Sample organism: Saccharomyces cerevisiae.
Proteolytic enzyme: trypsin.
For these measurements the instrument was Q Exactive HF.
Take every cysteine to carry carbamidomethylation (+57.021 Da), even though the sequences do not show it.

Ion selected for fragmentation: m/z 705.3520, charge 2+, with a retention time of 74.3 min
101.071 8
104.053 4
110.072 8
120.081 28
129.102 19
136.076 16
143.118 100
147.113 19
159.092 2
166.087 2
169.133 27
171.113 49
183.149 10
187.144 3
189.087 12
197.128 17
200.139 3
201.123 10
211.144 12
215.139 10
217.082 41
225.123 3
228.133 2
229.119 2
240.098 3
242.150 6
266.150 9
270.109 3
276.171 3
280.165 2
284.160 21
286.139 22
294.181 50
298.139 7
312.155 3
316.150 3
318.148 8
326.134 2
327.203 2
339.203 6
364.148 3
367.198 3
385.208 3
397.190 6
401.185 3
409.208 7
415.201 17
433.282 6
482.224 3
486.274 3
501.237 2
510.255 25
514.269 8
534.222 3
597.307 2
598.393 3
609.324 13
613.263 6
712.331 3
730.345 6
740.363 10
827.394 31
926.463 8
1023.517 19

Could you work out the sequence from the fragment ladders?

The precursor at m/z 705.3520, charge 2+, has a neutral mass of 1408.689 Da.

y series | from C-terminus | start H2O + H+ (19.018):
y1 147.113: +128.095 = K
y2 294.181: +147.068 = F
y3 409.208: +115.027 = D
y4 510.255: +101.047 = T
y5 609.324: +99.069 = V
y6 740.363: +131.039 = M
y7 827.394: +87.031 = S
y8 926.463: +99.069 = V
y9 1023.517: +97.054 = P
From the last y ion to the whole peptide (MH+): 386.18 = an open gap

b series | from N-terminus | start H+ (1.007):
b2 171.113: +170.106 = tentatively A + V, or G + L/I, order unknown
b3 286.139: +115.026 = D

Between the cleavages of b 286.139 and y 1023.517, by the precursor mass: 101.05 = T

What the steps support is [170.106]DTPVSMVTDFK; they leave the rest open.

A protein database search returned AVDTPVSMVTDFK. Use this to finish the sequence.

AV accounts for the 170.106 gap (calc. 170.106).
Its calculated mass is 1408.691 Da, and the precursor gives 1408.689.

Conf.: confident, 99%
Peak annotations:
mz,ion
147.11,y1
294.18,y2
409.21,y3
510.26,y4
609.32,y5
740.36,y6
827.39,y7
926.46,y8
1023.52,y9
171.11,b2
286.14,b3
129.10,y1-H2O
276.17,y2-H2O
143.12,a2
169.13,internal-PV-CO
189.09,internal-DT-CO
197.13,internal-PV
201.12,internal-VT
217.08,internal-DT
266.15,internal-PVS-H2O
284.16,internal-PVS
298.14,internal-VDT-H2O
316.15,internal-VDT
318.15,internal-VSM
364.15,internal-TDF
385.21,internal-TPVS
415.20,internal-PVSM
514.27,internal-PVSMV
104.05,Imm-M
120.08,Imm-F